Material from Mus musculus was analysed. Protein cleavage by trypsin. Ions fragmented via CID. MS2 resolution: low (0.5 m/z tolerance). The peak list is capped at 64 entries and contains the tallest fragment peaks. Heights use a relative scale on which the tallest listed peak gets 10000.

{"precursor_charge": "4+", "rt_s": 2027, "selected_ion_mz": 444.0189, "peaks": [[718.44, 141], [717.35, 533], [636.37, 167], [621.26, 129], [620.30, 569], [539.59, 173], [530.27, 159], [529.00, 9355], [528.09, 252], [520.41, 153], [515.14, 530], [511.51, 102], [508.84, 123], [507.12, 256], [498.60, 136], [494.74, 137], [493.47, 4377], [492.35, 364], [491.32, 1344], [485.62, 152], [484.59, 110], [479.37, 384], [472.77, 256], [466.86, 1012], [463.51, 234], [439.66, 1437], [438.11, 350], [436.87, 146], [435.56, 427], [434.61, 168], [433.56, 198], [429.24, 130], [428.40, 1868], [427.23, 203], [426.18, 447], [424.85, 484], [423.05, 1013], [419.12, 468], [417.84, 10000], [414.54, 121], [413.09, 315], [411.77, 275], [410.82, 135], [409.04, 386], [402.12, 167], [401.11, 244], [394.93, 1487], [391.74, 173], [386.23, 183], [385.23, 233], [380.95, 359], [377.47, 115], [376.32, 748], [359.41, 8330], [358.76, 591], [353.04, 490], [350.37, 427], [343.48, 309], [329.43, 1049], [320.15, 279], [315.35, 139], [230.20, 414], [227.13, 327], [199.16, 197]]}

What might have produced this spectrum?
1) (tmt)-RHLLVHAPEDK(tmt)	very strong

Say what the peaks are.
b6^3+ 329.43; y4^2+ 359.41; y1 376.32; y1 isotope 377.47; y5^2+ 394.93; y9^3+ 417.84; b5^2+ 424.85; b9^3+ 428.40; precursor-18^4+ 439.66; b10^3+ 466.86; y2 491.32; y2 isotope 492.35; b6^2+ 493.47; b7^2+ 529.00; y3 620.30; y3 isotope 621.26; y4 717.35; y4 isotope 718.44

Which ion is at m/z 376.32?
The ion y1 gives the peak at m/z 376.32; it corresponds to the last residue (K), charge 1+.

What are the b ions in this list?
b5, b6, b7, b9 and b10.

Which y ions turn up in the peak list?
y1, y2, y3, y4, y5 and y9.

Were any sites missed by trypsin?
missed=1; after R1.